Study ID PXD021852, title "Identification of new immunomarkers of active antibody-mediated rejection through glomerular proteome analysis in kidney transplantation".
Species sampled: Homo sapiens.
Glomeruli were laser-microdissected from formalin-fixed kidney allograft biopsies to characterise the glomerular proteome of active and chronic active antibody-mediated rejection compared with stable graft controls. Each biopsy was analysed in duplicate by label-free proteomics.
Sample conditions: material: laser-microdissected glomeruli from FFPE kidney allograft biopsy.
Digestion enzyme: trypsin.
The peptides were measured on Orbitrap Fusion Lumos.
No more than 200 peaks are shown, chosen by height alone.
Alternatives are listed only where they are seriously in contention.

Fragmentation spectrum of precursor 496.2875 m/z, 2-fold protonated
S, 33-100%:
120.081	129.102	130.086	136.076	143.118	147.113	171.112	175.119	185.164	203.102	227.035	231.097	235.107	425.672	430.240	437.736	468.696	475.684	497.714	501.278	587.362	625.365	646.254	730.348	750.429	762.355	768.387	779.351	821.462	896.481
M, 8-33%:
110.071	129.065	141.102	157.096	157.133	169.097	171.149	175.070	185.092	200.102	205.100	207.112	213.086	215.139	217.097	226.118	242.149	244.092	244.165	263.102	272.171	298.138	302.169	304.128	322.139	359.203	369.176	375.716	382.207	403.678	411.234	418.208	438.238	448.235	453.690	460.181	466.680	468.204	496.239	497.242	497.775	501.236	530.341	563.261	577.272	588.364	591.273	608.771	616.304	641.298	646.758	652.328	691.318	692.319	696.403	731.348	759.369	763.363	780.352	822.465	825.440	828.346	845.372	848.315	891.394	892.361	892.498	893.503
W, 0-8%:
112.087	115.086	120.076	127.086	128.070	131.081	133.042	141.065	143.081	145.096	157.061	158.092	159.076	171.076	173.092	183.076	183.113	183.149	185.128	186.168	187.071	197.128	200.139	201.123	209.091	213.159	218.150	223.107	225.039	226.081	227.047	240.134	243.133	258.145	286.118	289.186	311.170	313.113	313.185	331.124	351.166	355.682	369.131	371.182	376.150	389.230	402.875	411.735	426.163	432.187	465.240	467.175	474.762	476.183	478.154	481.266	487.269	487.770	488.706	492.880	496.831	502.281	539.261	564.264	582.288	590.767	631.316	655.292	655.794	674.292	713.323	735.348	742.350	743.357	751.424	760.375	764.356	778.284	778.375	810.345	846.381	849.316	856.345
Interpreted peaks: y1+ (175.119), y4+ (530.341), y5+ (587.362), y6+ (750.429), y6++ (375.716), y7+ (821.462), y7++ (411.234), y8+ (892.498), b2+ (171.112), b3+ (242.149), y1-NH3+ (158.092), a2+ (143.118), precursor-NH3++ (487.770), Imm-R-NH3 (112.087), Imm-Y (136.076), y7++ isotope (411.735), y5+ isotope (588.364), y7+ isotope (822.465), y8+ isotope (893.503)
Likeliest peptide: VAAYGGK(cam)LR
Chance of being right: 70%
Runners-up: something else [30%]